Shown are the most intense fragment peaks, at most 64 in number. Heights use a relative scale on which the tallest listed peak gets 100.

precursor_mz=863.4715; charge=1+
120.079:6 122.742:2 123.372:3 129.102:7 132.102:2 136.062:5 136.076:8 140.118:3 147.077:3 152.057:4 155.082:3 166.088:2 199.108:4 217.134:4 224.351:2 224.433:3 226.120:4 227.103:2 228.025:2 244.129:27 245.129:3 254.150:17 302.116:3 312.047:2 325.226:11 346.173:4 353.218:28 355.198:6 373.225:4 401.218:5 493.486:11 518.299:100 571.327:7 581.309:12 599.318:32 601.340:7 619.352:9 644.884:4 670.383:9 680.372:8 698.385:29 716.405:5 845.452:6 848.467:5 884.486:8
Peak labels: 166.088 -> y1 +F, 518.299 -> y5, 619.352 -> y6 +T, 716.405 -> y7 +P, 245.129 -> b2 +FP, 346.173 -> b3 +T, 599.318 -> b6 +PGV, 698.385 -> b7 +V, 601.340 -> y6-H2O, 581.309 -> b6-H2O, 680.372 -> b7-H2O, 217.134 -> a2, 571.327 -> a6, 845.452 -> parent-H2O, 155.082 -> internal PG, 199.108 -> internal PT, 254.150 -> internal PGV, 353.218 -> internal PGVV, 355.198 -> internal TPGV, 120.079 -> imm(F)
Peptide call: FPTPGVVF [very strong, 99%]
Modifications: none | Elemental formula: C44H62N8O10 | Monoisotopic mass: 862.4589 Da | Mass error: +6.2 ppm | Intensity explained: 68% | Cleavages seen: 5 of 7 | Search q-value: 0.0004 | Protein: Adenine phosphoribosyltransferase (APRT, P07741) | Residues: 19-26 | Taxon: Homo sapiens | Residues the ladder does not order: P4-V6

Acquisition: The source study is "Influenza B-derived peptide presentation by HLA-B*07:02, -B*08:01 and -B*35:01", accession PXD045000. Sample organism: Homo sapiens. The study identifies influenza B virus peptides presented by HLA-B*07:02, -B*08:01 and -B*35:01, using C1R B-lymphoblastoid cells transfected with each allele, infected with influenza B or left uninfected, and profiling HLA class I immunopeptidomes. This deposit holds the uninfected C1R.B*07:02 and C1R.B*35:01 samples, each split into 9 peptide fraction pools. Conditions of this sample: strain: C1R.B*35:01; material: B-lymphoblastoid cells; genotype: transfected with HLA-B*35:01; treatment: uninfected; extract: HLA class I peptides immunopurified with W6/32 antibody; fraction: pool 9. Which protease was used? None; the peptides were measured undigested. Mass spectrometer: Q Exactive.